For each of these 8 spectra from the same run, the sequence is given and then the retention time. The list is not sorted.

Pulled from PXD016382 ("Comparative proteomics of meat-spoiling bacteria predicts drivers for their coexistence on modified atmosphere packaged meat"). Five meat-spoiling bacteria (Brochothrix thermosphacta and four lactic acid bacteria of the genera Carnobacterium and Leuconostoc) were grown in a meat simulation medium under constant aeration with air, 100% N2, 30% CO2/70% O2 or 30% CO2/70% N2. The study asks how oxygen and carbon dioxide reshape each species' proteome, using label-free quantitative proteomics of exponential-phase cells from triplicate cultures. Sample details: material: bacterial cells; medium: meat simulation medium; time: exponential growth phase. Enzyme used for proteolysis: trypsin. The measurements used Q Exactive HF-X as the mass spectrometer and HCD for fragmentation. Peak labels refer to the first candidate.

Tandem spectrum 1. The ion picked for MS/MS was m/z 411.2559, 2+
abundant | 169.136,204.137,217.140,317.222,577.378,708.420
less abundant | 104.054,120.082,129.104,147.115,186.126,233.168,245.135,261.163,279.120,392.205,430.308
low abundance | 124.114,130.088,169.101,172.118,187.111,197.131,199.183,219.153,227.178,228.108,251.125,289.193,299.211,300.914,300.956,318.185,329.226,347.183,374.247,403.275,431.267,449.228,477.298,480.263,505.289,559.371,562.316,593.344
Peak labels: 104.05 (imm M) | 120.08 (imm F) | 129.10 (y(1)-H2O) | 130.09 (y(1)-NH3) | 147.12 (y(1)) | 186.13 (y(2)-H2O) | 187.11 (y(2)-NH3) | 199.18 (int II-CO) | 204.14 (y(2)) | 217.14 (a(2)) | 227.18 (int II) | 233.17 (int FI-CO) | 245.14 (b(2)) | 251.13 (int MF-CO) | 261.16 (int FI) | 279.12 (int MF) | 289.19 (y(5)^2+) | 299.21 (y(3)-H2O) | 317.22 (y(3)) | 374.25 (int FII) | 392.21 (b(3)) | 430.31 (y(4)) | 431.27 (int FIIG) | 477.30 (a(4)) | 505.29 (b(4)) | 577.38 (y(5)) | 708.42 (y(6))
Possible sequences:
1) IMFIIGK: almost certain, 99%
Retention time: 52.9 min

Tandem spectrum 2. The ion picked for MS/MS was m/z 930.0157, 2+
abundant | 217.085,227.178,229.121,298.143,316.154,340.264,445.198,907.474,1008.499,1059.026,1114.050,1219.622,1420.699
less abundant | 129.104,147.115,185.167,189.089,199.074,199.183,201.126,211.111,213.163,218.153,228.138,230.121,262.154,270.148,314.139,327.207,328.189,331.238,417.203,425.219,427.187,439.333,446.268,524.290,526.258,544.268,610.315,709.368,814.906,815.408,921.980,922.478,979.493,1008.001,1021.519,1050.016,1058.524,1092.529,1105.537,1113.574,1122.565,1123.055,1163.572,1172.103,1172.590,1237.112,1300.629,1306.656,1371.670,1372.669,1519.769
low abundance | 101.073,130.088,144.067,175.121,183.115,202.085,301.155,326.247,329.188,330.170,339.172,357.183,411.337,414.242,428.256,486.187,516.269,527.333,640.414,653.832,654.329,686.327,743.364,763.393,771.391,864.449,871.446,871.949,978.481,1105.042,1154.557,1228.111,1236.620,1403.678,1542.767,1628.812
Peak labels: 101.07 (imm Q) | 175.12 (y(1)) | 199.18 (a(2)) | 227.18 (b(2)) | 262.15 (y(2)) | 301.16 (int VNS) | 326.25 (int IIV) | 327.21 (int IVN) | 340.26 (b(3)) | 411.34 (a(4)) | 414.24 (int IVNS) | 425.22 (y(3)) | 439.33 (b(4)) | 524.29 (y(4)) | 610.32 (y(11)^2+) | 640.41 (b(6)) | 653.83 (y(12)^2+) | 654.33 (y(12)^2+ 13C) | 709.37 (y(6)) | 907.47 (y(8)) | 1021.52 (y(9)) | 1105.54 (y(10)-NH3) | 1122.57 (y(10)) | 1219.62 (y(11)) | 1306.66 (y(12)) | 1403.68 (y(13)-NH3) | 1420.70 (y(13)) | 1519.77 (y(14))
Possible sequences:
1) LIIVNSPTNPTGQVYSR: almost certain, 99%
Retention time: 46.5 min

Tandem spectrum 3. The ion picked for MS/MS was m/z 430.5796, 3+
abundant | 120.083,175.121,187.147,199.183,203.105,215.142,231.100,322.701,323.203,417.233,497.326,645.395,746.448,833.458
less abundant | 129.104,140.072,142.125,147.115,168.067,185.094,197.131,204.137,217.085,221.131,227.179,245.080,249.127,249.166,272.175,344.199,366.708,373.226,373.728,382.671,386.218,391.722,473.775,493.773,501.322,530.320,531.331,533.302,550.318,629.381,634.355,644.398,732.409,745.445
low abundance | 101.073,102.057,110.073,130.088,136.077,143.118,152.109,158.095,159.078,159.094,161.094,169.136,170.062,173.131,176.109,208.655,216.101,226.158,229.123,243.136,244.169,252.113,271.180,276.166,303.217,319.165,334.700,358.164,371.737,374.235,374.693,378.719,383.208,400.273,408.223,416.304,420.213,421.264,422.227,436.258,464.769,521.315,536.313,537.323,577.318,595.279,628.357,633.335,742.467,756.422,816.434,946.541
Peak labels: 102.06 (imm E) | 158.10 (y(1)-NH3) | 175.12 (y(1)) | 203.11 (a(2)) | 208.66 (y(3)^2+) | 231.10 (b(2)) | 303.22 (y(2)) | 366.71 (y(6)^2+) | 408.22 (y(7)-H2O^2+) | 416.30 (y(3)) | 417.23 (y(7)^2+) | 464.77 (y(8)-H2O^2+) | 473.78 (y(8)^2+) | 521.32 (y(9)-H2O^2+) | 530.32 (y(9)^2+) | 531.33 (y(4)) | 732.41 (y(6)) | 816.43 (y(7)-NH3) | 833.46 (y(7)) | 946.54 (y(8))
Possible sequences:
1) TELLTSNDIKR: almost certain, 99%
Retention time: 35.1 min

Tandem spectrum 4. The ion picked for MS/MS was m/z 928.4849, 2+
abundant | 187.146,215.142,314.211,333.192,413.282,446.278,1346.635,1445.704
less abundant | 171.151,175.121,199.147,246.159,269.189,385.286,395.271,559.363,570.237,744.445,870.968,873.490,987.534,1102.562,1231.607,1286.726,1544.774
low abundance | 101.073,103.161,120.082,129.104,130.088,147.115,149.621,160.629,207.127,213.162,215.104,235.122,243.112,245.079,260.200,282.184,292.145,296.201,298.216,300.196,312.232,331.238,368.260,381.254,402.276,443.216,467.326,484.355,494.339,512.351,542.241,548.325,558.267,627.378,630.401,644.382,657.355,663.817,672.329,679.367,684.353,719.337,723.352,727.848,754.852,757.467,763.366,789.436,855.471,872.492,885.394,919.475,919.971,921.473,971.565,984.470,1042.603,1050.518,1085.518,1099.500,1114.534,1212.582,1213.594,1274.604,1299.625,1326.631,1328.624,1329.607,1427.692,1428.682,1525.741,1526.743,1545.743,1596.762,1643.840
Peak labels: 101.07 (imm Q) | 120.08 (imm F) | 129.10 (y(1)-H2O) | 130.09 (y(1)-NH3) | 147.12 (y(1)) | 260.20 (y(2)) | 292.15 (int GPH) | 314.21 (y(3)-NH3) | 331.24 (y(3)) | 402.28 (y(4)) | 542.24 (a(5)) | 570.24 (b(5)) | 644.38 (y(6)) | 663.82 (b(12)^2+) | 719.34 (b(13)-NH3^2+) | 727.85 (b(13)^2+) | 754.85 (b(14)-NH3^2+) | 757.47 (y(7)) | 763.37 (b(14)^2+) | 789.44 (y(15)^2+) | 855.47 (y(8)-NH3) | 870.97 (y(16)^2+) | 872.49 (y(8)) | 885.39 (b(8)) | 919.48 (p-H2O^2+) | 919.97 (p-NH3^2+) | 971.57 (y(9)) | 984.47 (b(9)) | 1042.60 (y(10)) | 1099.50 (b(10)) | 1212.58 (b(11)) | 1286.73 (y(12)) | 1326.63 (b(12)) | 1596.76 (b(15))
Possible sequences:
1) DYGPHPFAVDLNQAAIK: almost certain, 99%
Retention time: 50.9 min

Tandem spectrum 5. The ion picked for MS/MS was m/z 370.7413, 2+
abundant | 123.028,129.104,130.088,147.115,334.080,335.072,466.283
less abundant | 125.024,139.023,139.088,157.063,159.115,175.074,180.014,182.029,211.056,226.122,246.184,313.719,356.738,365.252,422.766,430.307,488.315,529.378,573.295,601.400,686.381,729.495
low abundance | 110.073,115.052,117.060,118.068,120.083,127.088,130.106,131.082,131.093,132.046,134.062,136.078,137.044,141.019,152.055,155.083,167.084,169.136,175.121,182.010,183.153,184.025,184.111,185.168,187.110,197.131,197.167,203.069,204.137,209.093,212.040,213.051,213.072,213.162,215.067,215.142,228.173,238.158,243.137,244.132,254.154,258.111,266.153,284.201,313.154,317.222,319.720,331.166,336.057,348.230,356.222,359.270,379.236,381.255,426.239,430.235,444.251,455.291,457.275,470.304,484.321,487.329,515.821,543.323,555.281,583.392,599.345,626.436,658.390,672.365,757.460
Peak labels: 129.10 (y(1)-H2O) | 130.09 (y(1)-NH3) | 130.11 (y(1)-H2O 13C) | 131.09 (y(1)-NH3 13C) | 147.12 (y(1)) | 184.11 (a(2)) | 187.11 (y(2)-NH3) | 204.14 (y(2)) | 313.72 (y(6)^2+) | 317.22 (y(3)) | 430.31 (y(4)) | 529.38 (y(5)) | 626.44 (y(6))
Possible sequences:
1) NPVILGK: almost certain, 99%
Retention time: 34.3 min

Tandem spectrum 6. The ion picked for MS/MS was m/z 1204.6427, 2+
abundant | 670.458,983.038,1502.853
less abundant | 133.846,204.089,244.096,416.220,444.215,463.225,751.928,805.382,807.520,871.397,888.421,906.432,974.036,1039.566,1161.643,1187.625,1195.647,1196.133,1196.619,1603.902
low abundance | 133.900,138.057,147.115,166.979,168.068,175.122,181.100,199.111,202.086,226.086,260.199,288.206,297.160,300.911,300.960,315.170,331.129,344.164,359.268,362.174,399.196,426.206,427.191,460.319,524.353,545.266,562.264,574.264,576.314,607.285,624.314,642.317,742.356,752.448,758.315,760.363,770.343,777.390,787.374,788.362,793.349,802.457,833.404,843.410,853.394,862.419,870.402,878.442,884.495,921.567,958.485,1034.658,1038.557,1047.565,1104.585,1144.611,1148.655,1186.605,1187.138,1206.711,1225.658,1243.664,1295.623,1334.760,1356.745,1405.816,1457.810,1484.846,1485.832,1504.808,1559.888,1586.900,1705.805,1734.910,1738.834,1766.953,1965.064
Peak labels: 147.12 (y(1)) | 181.10 (int PT-H2O) | 199.11 (int PT) | 202.09 (int SN) | 226.09 (int NE-H2O) | 244.10 (int NE) | 260.20 (y(2)) | 297.16 (b(3)-H2O) | 315.17 (b(3)) | 331.13 (int SNE) | 344.16 (int PTY-H2O) | 359.27 (y(3)) | 362.17 (int PTY) | 399.20 (int TPAE) | 416.22 (a(4)) | 426.21 (b(4)-H2O) | 427.19 (b(4)-NH3) | 444.22 (b(4)) | 460.32 (y(4)) | 463.23 (int PTYT) | 524.35 (int PLTVI) | 624.31 (b(6)-H2O) | 642.32 (b(6)) | 670.46 (y(6)) | 751.93 (y(14)^2+) | 777.39 (a(7)) | 787.37 (b(7)-H2O) | 788.36 (b(7)-NH3) | 802.46 (y(15)^2+) | 805.38 (b(7)) | 807.52 (y(7)) | 878.44 (a(8)) | 888.42 (b(8)-H2O) | 906.43 (b(8)) | 921.57 (y(8)) | 974.04 (y(18)-H2O^2+) | 983.04 (y(18)^2+) | 1034.66 (y(9)) | 1038.56 (y(19)-H2O^2+) | 1047.57 (y(19)^2+) | 1104.59 (y(20)^2+) | 1195.65 (p-H2O^2+) | 1196.13 (p-NH3^2+) | 1334.76 (y(12)) | 1405.82 (y(13)) | 1484.85 (y(14)-H2O) | 1485.83 (y(14)-NH3) | 1502.85 (y(14)) | 1603.90 (y(15)) | 1738.83 (b(16)) | 1766.95 (y(16)) | 1965.06 (y(18))
Possible sequences:
1) LSNEPTYTPAEGNLNHPLTVIK: almost certain, 99%
Retention time: 46.5 min

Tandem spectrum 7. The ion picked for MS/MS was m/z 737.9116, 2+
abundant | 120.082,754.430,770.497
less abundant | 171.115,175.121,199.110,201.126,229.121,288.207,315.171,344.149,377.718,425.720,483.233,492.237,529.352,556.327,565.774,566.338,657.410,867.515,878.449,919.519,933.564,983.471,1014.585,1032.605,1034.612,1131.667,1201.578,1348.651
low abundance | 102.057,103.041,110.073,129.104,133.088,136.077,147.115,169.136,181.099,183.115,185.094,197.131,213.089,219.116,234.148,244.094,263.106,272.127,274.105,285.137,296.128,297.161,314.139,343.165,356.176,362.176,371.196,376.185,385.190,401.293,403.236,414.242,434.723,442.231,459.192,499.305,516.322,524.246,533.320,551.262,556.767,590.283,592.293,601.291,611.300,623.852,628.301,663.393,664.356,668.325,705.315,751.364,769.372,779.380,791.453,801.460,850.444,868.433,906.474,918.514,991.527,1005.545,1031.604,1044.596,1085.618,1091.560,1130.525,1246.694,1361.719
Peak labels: 136.08 (imm Y) | 175.12 (y(1)) | 201.13 (a(2)) | 229.12 (b(2)) | 288.21 (y(2)) | 296.13 (int DPT-H2O) | 314.14 (int DPT) | 344.15 (b(3)) | 362.18 (int PTY) | 401.29 (y(3)) | 524.25 (b(5)-H2O) | 529.35 (y(4)) | 566.34 (y(9)^2+) | 623.85 (y(10)^2+) | 657.41 (y(5)) | 705.32 (b(6)) | 770.50 (y(6)) | 933.56 (y(7)) | 1034.61 (y(8)) | 1131.67 (y(9)) | 1246.69 (y(10)) | 1361.72 (y(11))
Possible sequences:
1) LDDPTYLQQILR: almost certain, 99%
Apparently also in the isolation window: LGEHNIDVLEGNEQFINAAK [z=3] - 147.12 (y(1)) | 171.12 (b(2)) | 403.24 (y(4)) | 516.32 (y(5)) | 551.26 (b(5)) | 663.39 (y(6)) | 779.38 (b(7)) | 791.45 (y(7)) | 878.45 (b(8)) | 991.53 (b(9)) | 1091.56 (y(10))
Retention time: 57.0 min

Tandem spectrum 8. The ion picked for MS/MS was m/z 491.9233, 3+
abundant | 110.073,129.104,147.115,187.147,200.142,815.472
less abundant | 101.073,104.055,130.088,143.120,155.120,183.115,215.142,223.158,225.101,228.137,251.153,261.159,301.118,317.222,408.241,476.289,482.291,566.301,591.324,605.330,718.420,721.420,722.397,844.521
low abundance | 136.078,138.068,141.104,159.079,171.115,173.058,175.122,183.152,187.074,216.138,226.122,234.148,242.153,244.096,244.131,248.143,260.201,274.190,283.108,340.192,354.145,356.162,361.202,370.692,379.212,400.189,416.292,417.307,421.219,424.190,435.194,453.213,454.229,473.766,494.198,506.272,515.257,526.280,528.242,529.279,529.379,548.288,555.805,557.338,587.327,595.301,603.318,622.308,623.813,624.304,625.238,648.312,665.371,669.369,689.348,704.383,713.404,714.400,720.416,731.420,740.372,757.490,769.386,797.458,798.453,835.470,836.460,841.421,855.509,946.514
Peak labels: 101.07 (imm Q) | 104.06 (imm M) | 129.10 (y(1)-H2O) | 130.09 (y(1)-NH3) | 147.12 (y(1)) | 200.14 (a(2)) | 228.14 (b(2)) | 301.12 (int GDQ) | 340.19 (int PLE) | 400.19 (b(4)) | 408.24 (y(7)^2+) | 473.77 (y(8)^2+) | 476.29 (y(4)) | 528.24 (b(5)) | 529.28 (y(9)-NH3^2+) | 587.33 (y(5)-H2O) | 595.30 (y(10)^2+) | 605.33 (y(5)) | 623.81 (y(11)^2+) | 669.37 (int PLENSK) | 718.42 (y(6)) | 797.46 (y(7)-H2O) | 798.45 (y(7)-NH3) | 815.47 (y(7)) | 946.51 (y(8))
Possible sequences:
1) NLGDQMPLENSKK: almost certain, 99%
Retention time: 35.7 min